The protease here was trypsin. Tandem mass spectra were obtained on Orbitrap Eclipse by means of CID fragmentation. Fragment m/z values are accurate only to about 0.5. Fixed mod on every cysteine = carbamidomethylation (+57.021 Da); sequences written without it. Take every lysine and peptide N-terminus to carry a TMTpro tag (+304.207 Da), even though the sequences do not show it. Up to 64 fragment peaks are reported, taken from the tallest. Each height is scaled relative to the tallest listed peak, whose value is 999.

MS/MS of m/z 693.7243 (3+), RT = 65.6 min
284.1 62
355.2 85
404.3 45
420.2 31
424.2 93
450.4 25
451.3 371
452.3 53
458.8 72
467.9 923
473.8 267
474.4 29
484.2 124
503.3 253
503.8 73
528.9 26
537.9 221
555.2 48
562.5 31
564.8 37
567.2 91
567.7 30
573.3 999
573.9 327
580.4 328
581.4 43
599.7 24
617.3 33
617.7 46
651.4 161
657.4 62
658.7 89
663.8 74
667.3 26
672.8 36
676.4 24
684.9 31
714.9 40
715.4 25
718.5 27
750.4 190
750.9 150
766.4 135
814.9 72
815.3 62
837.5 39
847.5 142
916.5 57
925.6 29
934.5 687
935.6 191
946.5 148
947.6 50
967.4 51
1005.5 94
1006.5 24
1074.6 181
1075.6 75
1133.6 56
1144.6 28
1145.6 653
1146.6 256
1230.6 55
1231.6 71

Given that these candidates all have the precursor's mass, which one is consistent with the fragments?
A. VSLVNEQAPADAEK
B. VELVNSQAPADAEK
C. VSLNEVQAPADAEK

Candidate C, VSLNEVQAPADAEK.

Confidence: 0.99
Interpreted peaks: b1 (404.3), y1 (451.3), y1 iso1 (452.3), y6++ (467.9), b6++ (473.8), y7++ (503.3), b7-H2O++ (528.9), b7++ (537.9), y2-H2O (562.5), y8++ (567.2), b8++ (573.3), y2 (580.4), y2 iso1 (581.4), y3 (651.4), b10++ (657.4), b11++ (714.9), b4 (718.5), b12++ (750.4), y4 (766.4), y5 (837.5), b5 (847.5), y6-H2O (916.5), y6 (934.5), y6 iso1 (935.6), b6 (946.5), b6 iso1 (947.6), y7 (1005.5), y7 iso1 (1006.5), b7 (1074.6), b7 iso1 (1075.6), y8 (1133.6), b8 (1145.6), b8 iso1 (1146.6)